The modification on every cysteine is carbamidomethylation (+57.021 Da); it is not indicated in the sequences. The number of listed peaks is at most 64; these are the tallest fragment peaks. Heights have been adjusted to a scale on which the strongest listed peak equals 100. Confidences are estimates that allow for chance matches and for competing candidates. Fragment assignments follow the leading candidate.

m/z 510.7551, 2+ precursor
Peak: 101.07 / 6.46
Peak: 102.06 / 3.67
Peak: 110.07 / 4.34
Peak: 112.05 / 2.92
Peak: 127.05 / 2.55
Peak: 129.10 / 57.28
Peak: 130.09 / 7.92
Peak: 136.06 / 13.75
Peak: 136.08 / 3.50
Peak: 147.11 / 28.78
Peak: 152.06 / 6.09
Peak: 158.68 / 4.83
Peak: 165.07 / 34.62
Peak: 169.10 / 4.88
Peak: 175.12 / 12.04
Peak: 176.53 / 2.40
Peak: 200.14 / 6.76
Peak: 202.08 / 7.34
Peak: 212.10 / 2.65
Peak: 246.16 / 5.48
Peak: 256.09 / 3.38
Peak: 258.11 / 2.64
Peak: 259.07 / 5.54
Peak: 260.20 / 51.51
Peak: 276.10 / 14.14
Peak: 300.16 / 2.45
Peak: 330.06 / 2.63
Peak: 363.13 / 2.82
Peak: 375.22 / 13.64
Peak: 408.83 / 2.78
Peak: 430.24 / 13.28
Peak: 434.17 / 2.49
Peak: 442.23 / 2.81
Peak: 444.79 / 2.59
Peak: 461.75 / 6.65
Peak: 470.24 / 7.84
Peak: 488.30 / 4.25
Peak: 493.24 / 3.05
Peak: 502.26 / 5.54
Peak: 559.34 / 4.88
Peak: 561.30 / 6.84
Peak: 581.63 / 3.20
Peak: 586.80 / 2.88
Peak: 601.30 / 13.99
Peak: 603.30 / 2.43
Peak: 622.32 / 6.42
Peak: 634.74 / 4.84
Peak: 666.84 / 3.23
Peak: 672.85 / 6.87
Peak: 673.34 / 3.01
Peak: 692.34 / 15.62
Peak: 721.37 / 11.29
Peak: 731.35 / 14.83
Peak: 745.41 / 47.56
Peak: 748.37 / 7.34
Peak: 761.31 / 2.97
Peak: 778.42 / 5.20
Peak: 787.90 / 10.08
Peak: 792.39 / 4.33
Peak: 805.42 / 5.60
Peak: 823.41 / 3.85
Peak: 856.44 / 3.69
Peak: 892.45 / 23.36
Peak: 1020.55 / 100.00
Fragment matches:
| m/z | ion |
|---|---|
| 101.07 | imm(Q) |
| 102.06 | imm(E) |
| 129.10 | y1-H2O |
| 130.09 | y1-NH3 |
| 147.11 | y1 |
| 212.10 | b2-CH4SO |
| 259.07 | b2-NH3 |
| 260.20 | y2 |
| 276.10 | b2 |
| 300.16 | internal AID |
| 375.22 | y3 |
| 488.30 | y4 |
| 559.34 | y5 |
| 745.41 | y7 |
| 761.31 | b7 |
| 856.44 | y8-NH3 |
Leading candidate: M[+15.9949]QGEAIDIK - 99%
Intensity explained: 38%
Bond coverage: 6 of 8
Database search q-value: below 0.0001
From protein: Dual-specificity RNA methyltransferase RlmN (rlmN, Q8XAA4)
Species: Escherichia coli

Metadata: The biological material was derived from Escherichia coli. Minicells purified and lysed; anti-GFP pull-down of MS2-GFP-bound mRNA-protein complexes; on-bead trypsin digestion, C18 stage tips; nano-UPLC (Easy-nLC1000) 240-min gradient on Q Exactive Plus, HCD; MaxQuant/Perseus analysis. Recorded for this sample: strain: chi1488 (minicell-producing); material: minicells (cell poles); extract: anti-GFP pull-down of MS2-GFP-bound RNA, on-bead tryptic digest. Proteolysis was carried out with trypsin. MS/MS acquired on Q Exactive Plus. Multiply charged fragments may be listed at their singly charged m/z, since the data were charge-deconvoluted.